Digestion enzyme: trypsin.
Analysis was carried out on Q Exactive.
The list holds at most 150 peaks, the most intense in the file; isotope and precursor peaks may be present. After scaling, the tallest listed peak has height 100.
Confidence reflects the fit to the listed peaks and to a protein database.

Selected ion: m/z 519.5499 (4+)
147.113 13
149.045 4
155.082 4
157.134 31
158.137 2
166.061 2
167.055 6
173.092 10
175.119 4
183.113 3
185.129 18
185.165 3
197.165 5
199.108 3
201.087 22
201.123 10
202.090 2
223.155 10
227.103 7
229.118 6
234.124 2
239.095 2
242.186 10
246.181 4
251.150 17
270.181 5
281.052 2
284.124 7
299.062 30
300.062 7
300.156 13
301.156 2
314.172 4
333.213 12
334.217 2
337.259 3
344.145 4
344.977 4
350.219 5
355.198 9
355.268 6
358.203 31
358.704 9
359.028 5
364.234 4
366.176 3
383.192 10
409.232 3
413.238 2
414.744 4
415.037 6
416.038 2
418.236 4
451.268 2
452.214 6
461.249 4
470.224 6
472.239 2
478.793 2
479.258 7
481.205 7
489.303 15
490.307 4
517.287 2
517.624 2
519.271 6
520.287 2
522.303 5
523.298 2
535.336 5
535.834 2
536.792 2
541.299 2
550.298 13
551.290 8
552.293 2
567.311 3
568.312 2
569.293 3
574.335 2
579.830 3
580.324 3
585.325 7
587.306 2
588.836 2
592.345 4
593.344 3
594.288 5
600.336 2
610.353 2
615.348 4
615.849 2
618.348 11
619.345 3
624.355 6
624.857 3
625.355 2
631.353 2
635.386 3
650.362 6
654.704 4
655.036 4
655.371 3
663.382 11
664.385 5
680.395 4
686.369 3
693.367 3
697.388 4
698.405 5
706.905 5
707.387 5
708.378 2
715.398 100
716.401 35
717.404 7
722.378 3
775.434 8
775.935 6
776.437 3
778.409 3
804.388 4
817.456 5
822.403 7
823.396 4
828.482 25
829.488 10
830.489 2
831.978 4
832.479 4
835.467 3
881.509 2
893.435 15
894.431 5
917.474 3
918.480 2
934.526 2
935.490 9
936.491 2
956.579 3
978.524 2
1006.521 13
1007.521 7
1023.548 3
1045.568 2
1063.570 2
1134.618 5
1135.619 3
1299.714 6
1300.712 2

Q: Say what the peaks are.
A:
| m/z | ion |
|---|---|
| 147.113 | y1 |
| 157.134 | a2 |
| 158.137 | a2 iso1 |
| 173.092 | AE-28 internal |
| 185.129 | b2 |
| 199.108 | PE-28 internal |
| 201.087 | AE internal |
| 201.123 | EV-28 internal |
| 202.090 | AE internal iso1 |
| 223.155 | LH-28 internal |
| 227.103 | PE internal |
| 229.118 | EV internal |
| 242.186 | LK internal |
| 246.181 | y2 |
| 251.150 | LH internal |
| 284.124 | PEG internal |
| 300.156 | AEV internal |
| 314.172 | b3 |
| 333.213 | y3 |
| 334.217 | y3 iso1 |
| 344.145 | IN(+0.98)D internal |
| 350.219 | VLH internal |
| 355.268 | LKL internal |
| 358.203 | y7^2 |
| 358.704 | y7^2 iso1 |
| 364.234 | LHI internal |
| 366.176 | HIN(+0.98) internal |
| 383.192 | PEGV internal |
| 413.238 | b4 |
| 414.744 | y8^2 |
| 470.224 | PEGVS internal |
| 472.239 | N(+0.98)DLK internal |
| 478.793 | y9^2 |
| 479.258 | EVLH internal |
| 481.205 | HIN(+0.98)D internal |
| 489.303 | y5 |
| 490.307 | y5 iso1 |
| 517.287 | y14^3 |
| 517.624 | y14^3 iso1 |
| 535.336 | y10^2 |
| 535.834 | y10^2 iso1 |
| 569.293 | PEGVSV internal |
| 600.336 | y6-18 |
| 615.348 | b11-18^2 |
| 615.849 | b11-18^2 iso1 |
| 618.348 | y6 |
| 624.355 | b11^2 |
| 624.857 | b11^2 iso1 |
| 625.355 | b11^2 iso2 |
| 635.386 | a6 |
| 650.362 | y12^2 |
| 654.704 | y18^3 |
| 655.036 | y18^3 iso1 |
| 655.371 | y18^3 iso2 |
| 663.382 | b6 |
| 664.385 | b6 iso1 |
| 697.388 | y7-18 |
| 706.905 | y13^2 |
| 715.398 | y7 |
| 716.401 | y7 iso1 |
| 717.404 | y7 iso2 |
| 775.434 | y14^2 |
| 775.935 | y14^2 iso1 |
| 776.437 | y14^2 iso2 |
| 828.482 | y8 |
| 829.488 | y8 iso1 |
| 830.489 | y8 iso2 |
| 831.978 | y15^2 |
| 832.479 | y15^2 iso1 |
| 881.509 | y16^2 |
| 956.579 | y9 |
| 978.524 | a9 |
| 1006.521 | b9 |
| 1007.521 | b9 iso1 |
| 1299.714 | y12 |
| 1300.712 | y12 iso1 |

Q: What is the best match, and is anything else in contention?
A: IAEVLHIN(+0.98)DLKLPEGVSVK (confident)

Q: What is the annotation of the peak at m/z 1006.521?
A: You are looking at b9 at m/z 1006.521, which corresponds to the first 9 residues (IAEVLHIND), charge 1+.

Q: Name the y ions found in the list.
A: y1, y2, y3, y5, y6, y7, y8, y9, y10, y12, y13, y14, y15, y16 and y18.

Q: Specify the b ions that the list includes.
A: b2, b3, b4, b6, b9 and b11.

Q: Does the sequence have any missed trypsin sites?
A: The count is 1, after K11.